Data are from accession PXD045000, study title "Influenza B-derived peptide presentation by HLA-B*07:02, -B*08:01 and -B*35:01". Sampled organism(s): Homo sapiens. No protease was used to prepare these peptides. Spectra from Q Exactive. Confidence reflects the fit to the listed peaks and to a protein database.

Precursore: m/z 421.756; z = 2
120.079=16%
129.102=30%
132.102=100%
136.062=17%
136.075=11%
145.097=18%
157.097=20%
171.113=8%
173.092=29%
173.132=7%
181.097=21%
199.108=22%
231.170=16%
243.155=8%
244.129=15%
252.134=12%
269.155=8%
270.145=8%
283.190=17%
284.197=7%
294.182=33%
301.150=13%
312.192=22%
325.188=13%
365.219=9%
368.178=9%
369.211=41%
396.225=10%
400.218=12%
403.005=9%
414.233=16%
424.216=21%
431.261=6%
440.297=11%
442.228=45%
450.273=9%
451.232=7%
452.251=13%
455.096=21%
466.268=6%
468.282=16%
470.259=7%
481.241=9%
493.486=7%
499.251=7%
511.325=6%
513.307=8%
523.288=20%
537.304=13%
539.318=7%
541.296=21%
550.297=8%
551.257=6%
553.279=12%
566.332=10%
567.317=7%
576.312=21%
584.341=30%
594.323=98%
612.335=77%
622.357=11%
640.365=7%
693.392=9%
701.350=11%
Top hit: TAPTQLVL, 0.75; alternatively TAAPTIGVL, 0.05; alternatively PTVTAAAVL, 0.05
The evidence is split between these peptides.
Annotated peaks, assuming the first:
- y1, 132.102
- y2, 231.170
- b2, 173.092
- b3, 270.145
- b5, 499.251
- b6, 612.335
- b3-H2O, 252.134
- b5-H2O, 481.241
- b6-H2O, 594.323
- b7-H2O, 693.392
- a2, 145.097
- a6, 584.341
- int(PTQLV), 539.318